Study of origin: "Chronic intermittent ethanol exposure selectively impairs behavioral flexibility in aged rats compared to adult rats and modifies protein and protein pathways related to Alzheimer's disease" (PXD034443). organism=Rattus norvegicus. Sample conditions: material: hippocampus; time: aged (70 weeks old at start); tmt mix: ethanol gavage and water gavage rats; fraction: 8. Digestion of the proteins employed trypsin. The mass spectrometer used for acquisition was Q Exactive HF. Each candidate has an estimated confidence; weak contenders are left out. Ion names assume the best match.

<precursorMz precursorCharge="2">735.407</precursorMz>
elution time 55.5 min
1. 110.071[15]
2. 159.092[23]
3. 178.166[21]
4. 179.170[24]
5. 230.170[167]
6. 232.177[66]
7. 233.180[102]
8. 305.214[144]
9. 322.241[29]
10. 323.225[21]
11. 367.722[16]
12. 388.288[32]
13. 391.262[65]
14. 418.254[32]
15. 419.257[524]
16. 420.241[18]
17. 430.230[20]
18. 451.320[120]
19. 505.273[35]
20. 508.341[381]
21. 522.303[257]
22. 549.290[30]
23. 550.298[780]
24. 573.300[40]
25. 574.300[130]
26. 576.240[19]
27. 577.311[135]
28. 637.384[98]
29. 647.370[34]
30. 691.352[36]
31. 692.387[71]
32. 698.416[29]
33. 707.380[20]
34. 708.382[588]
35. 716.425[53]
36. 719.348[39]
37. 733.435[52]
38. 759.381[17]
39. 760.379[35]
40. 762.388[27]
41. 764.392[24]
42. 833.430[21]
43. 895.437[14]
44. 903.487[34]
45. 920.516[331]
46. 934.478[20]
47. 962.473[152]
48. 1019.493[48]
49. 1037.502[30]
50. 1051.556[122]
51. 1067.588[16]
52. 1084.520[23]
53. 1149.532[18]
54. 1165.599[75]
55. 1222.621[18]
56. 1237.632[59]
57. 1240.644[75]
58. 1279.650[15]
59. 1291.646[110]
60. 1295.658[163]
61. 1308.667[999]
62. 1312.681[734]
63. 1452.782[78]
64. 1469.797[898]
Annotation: 159.092 immonium W; 305.214 cleaved tag; 367.722 y4(2+); 391.262 a1; 419.257 b1; 451.320 y1; 508.341 y2; 522.303 a2; 550.298 b2; 637.384 y3; 708.382 a3; 716.425 y4-18; 719.348 b3-17; 833.430 b4; 903.487 y5-17; 920.516 y5; 934.478 a5; 962.473 b5; 1019.493 b6; 1051.556 y6; 1469.797 parent
Assignment: [+304.2071]-NMWPEGK[+304.2071]
Chance of being right: 0.99
Could also be: nothing close
Modifications: a TMTpro tag on the N-terminus and a TMTpro tag on K7; Elemental formula: C54[13C]14H106N12[15N]4O17S; Intensity explained: 56%; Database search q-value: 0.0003; Species: Rattus norvegicus; Residues the ladder does not order: none